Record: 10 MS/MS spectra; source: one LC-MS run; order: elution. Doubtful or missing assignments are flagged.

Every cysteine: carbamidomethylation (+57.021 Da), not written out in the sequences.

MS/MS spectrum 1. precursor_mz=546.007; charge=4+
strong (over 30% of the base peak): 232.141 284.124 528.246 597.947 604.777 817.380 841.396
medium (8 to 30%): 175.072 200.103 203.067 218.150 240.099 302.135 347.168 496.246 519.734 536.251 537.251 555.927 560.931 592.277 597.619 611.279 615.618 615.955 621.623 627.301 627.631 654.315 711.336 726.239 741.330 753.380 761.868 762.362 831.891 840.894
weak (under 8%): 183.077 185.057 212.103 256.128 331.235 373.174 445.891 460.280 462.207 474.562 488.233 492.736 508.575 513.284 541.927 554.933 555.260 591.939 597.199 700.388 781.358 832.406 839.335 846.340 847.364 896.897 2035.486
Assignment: DSVAQGTTNVHSSEHAGRN[Deamidated]GR
Probability correct: 99%
Marked peaks: 232.141 is y2; 347.168 is y3; 492.736 is y9^2+; 536.251 is y10^2+; 604.777 is y11^2+; 654.315 is y12^2+; 711.336 is y13^2+; 474.562 is y13^3+; 761.868 is y14^2+; 541.927 is y15^3+; 840.894 is y16^2+; 560.931 is y16^3+; 627.301 is y18^3+; 203.067 is b2; 302.135 is b3; 373.174 is b4; 831.891 is y16-18^2+; 185.057 is b2-18; 284.124 is b3-18; 175.072 is a2; 627.631 is y18^3+ M+1; 841.396 is y16^2+ M+1

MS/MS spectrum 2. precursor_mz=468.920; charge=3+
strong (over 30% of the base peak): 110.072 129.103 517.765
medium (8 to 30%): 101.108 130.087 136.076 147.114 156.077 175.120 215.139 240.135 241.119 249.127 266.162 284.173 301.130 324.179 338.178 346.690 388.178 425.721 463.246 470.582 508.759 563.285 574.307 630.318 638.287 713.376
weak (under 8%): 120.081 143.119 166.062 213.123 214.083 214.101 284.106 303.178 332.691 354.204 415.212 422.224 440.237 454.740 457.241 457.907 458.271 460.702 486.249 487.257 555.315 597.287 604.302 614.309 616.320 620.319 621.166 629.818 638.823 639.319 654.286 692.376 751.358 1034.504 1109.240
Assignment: KELPSHVQAMHK
Probability correct: 99%
Marked peaks: 147.114 is y1; 284.173 is y2; 415.212 is y3; 486.249 is y4; 614.309 is y5; 713.376 is y6; 425.721 is y7^2+; 517.765 is y9^2+; 574.307 is y10^2+; 638.823 is y11^2+; 555.315 is b5; 692.376 is b6; 346.690 is b6^2+; 629.818 is b11^2+; 129.103 is y1-18; 130.087 is y1-17; 266.162 is y2-18; 597.287 is y5-17; 508.759 is y9-18^2+; 630.318 is y11-17^2+; 240.135 is b2-18; 241.119 is b2-17; 354.204 is b3-17; 338.178 is b6-17^2+; 487.257 is b9-17^2+; 101.108 is a1; 463.246 is prec-17^3+; 620.319 is internal-PSHVQA; 110.072 is imm H; 639.319 is y11^2+ M+1

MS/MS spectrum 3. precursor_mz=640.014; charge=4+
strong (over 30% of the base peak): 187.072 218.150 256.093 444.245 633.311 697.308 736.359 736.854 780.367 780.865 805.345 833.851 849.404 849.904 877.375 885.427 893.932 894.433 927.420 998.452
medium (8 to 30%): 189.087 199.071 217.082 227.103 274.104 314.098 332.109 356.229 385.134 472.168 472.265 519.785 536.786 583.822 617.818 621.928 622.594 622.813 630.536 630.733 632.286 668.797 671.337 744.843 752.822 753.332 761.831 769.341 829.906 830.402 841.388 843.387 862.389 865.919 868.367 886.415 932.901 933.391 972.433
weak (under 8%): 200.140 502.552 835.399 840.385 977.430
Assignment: DASEDSAQSGSEGGSGHASAHYMYR
Probability correct: 99%
Marked peaks: 632.286 is y4; 769.341 is y5; 840.385 is y6; 927.420 is y7; 998.452 is y8; 668.797 is y12^2+; 697.308 is y13^2+; 761.831 is y14^2+; 805.345 is y15^2+; 833.851 is y16^2+; 877.375 is y17^2+; 187.072 is b2; 274.104 is b3; 752.822 is y14-18^2+; 868.367 is y17-18^2+; 932.901 is y18-17^2+; 256.093 is b3-18; 385.134 is b4-18; 314.098 is internal-SED-18; 332.109 is internal-SED

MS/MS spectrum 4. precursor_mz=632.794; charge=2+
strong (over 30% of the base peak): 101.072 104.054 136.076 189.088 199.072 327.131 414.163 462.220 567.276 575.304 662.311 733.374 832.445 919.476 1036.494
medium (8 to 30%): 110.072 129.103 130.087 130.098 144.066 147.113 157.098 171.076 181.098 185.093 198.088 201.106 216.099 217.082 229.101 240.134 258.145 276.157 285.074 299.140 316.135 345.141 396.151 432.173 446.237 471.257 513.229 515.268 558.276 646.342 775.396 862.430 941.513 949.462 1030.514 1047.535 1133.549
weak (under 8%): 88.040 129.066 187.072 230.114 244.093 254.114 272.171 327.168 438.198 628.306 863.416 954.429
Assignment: DTQSVSAIGEEK as its M+1 isotope
Probability correct: 90%
Marked peaks: 147.113 is y1; 276.157 is y2; 462.220 is y4; 575.304 is y5; 646.342 is y6; 733.374 is y7; 832.445 is y8; 919.476 is y9; 1047.535 is y10; 217.082 is b2; 345.141 is b3; 432.173 is b4; 129.103 is y1-18; 130.087 is y1-17; 258.145 is y2-18; 558.276 is y5-17; 1030.514 is y10-17; 515.268 is y10-18^2+; 199.072 is b2-18; 327.131 is b3-18; 414.163 is b4-18; 513.229 is b5-18; 88.040 is a1; 189.088 is a2; 187.072 is internal-GE; 198.088 is internal-QS-18; 216.099 is internal-QS; 230.114 is internal-TQ; 101.072 is imm Q

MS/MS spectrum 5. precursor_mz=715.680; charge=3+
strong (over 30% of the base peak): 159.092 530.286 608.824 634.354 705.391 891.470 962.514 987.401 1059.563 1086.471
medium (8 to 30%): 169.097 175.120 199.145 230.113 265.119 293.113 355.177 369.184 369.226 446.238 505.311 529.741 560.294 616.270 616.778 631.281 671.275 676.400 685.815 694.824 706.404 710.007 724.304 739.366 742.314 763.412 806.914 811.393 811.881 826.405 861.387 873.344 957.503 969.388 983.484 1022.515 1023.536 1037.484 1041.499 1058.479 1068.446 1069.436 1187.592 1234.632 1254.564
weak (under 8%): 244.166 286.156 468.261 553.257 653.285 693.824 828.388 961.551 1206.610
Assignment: EEFQHAMGGVPAWAETTKR
Probability correct: 99%
Marked peaks: 175.120 is y1; 505.311 is y4; 634.354 is y5; 705.391 is y6; 891.470 is y7; 446.238 is y7^2+; 962.514 is y8; 1059.563 is y9; 530.286 is y9^2+; 671.275 is b5; 742.314 is b6; 987.401 is b9; 1086.471 is b10; 1254.564 is b12; 724.304 is b6-18; 969.388 is b9-18; 1069.436 is b10-17; 1058.479 is a10; 710.007 is prec-17^3+; 169.097 is internal-PA; 355.177 is internal-PAW; 159.092 is imm W

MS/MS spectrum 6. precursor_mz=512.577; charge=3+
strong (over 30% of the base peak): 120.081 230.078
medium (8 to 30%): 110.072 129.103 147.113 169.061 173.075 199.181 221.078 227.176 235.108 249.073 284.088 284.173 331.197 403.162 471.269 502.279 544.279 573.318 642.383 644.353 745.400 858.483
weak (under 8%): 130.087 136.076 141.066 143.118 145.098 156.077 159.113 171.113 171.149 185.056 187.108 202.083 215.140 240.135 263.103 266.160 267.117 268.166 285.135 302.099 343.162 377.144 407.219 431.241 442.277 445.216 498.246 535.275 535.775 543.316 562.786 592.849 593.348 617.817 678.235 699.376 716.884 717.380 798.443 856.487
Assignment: EGDFNN[Deamidated]LTAAAFHK
Probability correct: 55%
Other candidates: EGDFN[Deamidated]NLTAAAFHK (confidence 40%)
Marked peaks, taking the likeliest candidate: 147.113 is y1; 284.173 is y2; 431.241 is y3; 502.279 is y4; 573.318 is y5; 644.353 is y6; 745.400 is y7; 858.483 is y8; 544.279 is y10^2+; 617.817 is y11^2+; 302.099 is b3; 678.235 is b6; 129.103 is y1-18; 130.087 is y1-17; 266.160 is y2-18; 535.275 is y10-18^2+; 169.061 is b2-18; 284.088 is b3-18; 202.083 is internal-NN[Deamidated]-28; 215.140 is internal-LT; 230.078 is internal-NN[Deamidated]; 235.108 is internal-DF-28; 263.103 is internal-DF; 285.135 is internal-FH; 343.162 is internal-NN[Deamidated]L; 377.144 is internal-DFN; 110.072 is imm H; 120.081 is imm F

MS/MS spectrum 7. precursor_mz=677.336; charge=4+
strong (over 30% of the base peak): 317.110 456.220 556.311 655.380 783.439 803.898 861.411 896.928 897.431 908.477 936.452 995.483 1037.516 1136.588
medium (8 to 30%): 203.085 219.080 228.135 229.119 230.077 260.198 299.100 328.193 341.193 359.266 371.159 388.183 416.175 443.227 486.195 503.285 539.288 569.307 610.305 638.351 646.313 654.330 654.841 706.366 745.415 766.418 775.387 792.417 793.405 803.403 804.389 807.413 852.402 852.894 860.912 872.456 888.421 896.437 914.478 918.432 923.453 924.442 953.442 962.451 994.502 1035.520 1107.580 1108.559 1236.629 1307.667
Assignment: KENALVQMADGNQAQLAMSHLN[Deamidated]GHK
Probability correct: 99%
Marked peaks: 341.193 is y3; 456.220 is y4; 569.307 is y5; 706.366 is y6; 793.405 is y7; 924.442 is y8; 995.483 is y9; 1108.559 is y10; 1236.629 is y11; 1307.667 is y12; 654.330 is y12^2+; 775.387 is y14^2+; 803.898 is y15^2+; 861.411 is y16^2+; 896.928 is y17^2+; 962.451 is y18^2+; 443.227 is b4; 556.311 is b5; 655.380 is b6; 328.193 is b6^2+; 783.439 is b7; 914.478 is b8; 610.305 is y11-17^2+; 852.402 is y16-18^2+; 852.894 is y16-17^2+; 888.421 is y17-17^2+; 953.442 is y18-18^2+; 539.288 is b5-17; 638.351 is b6-17; 766.418 is b7-17; 203.085 is internal-MA; 219.080 is internal-MS; 228.135 is internal-VQ; 229.119 is internal-LN[Deamidated]; 897.431 is y17^2+ M+1

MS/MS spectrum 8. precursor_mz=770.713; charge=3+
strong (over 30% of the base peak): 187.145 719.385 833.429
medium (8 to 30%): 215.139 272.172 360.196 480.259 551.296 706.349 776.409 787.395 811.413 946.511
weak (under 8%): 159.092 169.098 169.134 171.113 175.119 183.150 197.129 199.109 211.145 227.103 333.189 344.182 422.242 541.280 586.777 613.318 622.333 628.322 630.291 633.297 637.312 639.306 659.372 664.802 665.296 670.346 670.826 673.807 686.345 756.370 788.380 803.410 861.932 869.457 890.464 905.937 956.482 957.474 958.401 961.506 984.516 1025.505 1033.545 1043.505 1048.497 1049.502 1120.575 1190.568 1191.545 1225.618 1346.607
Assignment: TLEQFHLSSM[Oxidation]SSLGGPAAFSAR
Probability correct: 99%
Marked peaks: 175.119 is y1; 333.189 is y3; 480.259 is y4; 551.296 is y5; 622.333 is y6; 719.385 is y7; 360.196 is y7^2+; 776.409 is y8; 833.429 is y9; 946.511 is y10; 1033.545 is y11; 1120.575 is y12; 1048.497 is y20^2+; 215.139 is b2; 344.182 is b3; 756.370 is b6; 869.457 is b7; 956.482 is b8; 1043.505 is b9; 1190.568 is b10; 197.129 is b2-18; 1025.505 is b9-18; 586.777 is b10-18^2+; 630.291 is b11-18^2+; 1346.607 is b12-18; 673.807 is b12-18^2+; 187.145 is a2; 169.098 is internal-PA; 171.113 is internal-LG

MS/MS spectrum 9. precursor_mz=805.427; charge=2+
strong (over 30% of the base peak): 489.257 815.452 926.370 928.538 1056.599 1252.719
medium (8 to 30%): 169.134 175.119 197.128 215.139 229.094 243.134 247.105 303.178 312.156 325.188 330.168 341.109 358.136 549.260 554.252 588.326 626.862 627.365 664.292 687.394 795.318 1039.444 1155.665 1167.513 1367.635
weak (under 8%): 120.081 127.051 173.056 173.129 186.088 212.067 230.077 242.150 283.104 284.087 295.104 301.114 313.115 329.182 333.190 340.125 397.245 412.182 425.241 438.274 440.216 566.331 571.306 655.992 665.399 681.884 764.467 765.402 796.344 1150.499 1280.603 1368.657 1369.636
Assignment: GN[Deamidated]GQPVQLQVVWQR
Probability correct: 99%
Marked peaks: 175.119 is y1; 303.178 is y2; 489.257 is y3; 588.326 is y4; 687.394 is y5; 815.452 is y6; 928.538 is y7; 1056.599 is y8; 1155.665 is y9; 1252.719 is y10; 626.862 is y10^2+; 173.056 is b2; 230.077 is b3; 358.136 is b4; 554.252 is b6; 212.067 is b3-18; 340.125 is b4-18; 341.109 is b4-17; 169.134 is internal-PV-28; 186.088 is internal-GQ; 197.128 is internal-PV; 242.150 is internal-QL; 301.114 is internal-N[Deamidated]GQ; 325.188 is internal-QPV; 438.274 is internal-PVQL; 566.331 is internal-PVQLQ; 665.399 is internal-PVQLQV; 627.365 is y10^2+ M+1

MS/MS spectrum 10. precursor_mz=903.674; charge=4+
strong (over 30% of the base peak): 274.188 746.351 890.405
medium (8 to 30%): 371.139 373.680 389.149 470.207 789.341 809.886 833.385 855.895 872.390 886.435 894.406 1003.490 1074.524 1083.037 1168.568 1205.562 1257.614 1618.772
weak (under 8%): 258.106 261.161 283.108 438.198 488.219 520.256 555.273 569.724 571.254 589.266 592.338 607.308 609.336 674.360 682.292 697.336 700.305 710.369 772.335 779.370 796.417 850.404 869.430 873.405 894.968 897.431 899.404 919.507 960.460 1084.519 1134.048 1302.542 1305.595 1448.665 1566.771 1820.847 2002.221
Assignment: EMQVTEAPVTQEAVN[Deamidated]GHGALEVDMALGSPEMDVR
Probability correct: 80%
Other candidates: EMQVTEAPVTQ[Deamidated]EAVNGHGALEVDMALGSPEMDVR (confidence 10%)
Marked peaks, taking the likeliest candidate: 274.188 is y2; 520.256 is y4; 746.351 is y6; 373.680 is y6^2+; 833.385 is y7; 890.405 is y8; 1003.490 is y9; 1074.524 is y10; 1205.562 is y11; 389.149 is b3; 488.219 is b4; 589.266 is b5; 789.341 is b7; 872.390 is y8-18; 1305.595 is y25-17^2+; 371.139 is b3-18; 470.207 is b4-18; 571.254 is b5-18

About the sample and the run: The sample originates from Homo sapiens. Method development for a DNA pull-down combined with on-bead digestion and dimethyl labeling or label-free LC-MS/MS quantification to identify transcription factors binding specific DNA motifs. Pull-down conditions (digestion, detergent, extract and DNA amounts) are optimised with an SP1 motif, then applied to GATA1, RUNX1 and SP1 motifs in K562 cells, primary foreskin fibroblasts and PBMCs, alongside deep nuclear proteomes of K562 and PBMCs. The sample: treatment: SP1 motif DNA; method: label-free; digestion: trypsin and LysC. Digestion enzyme: trypsin. Tandem mass spectra were obtained by HCD.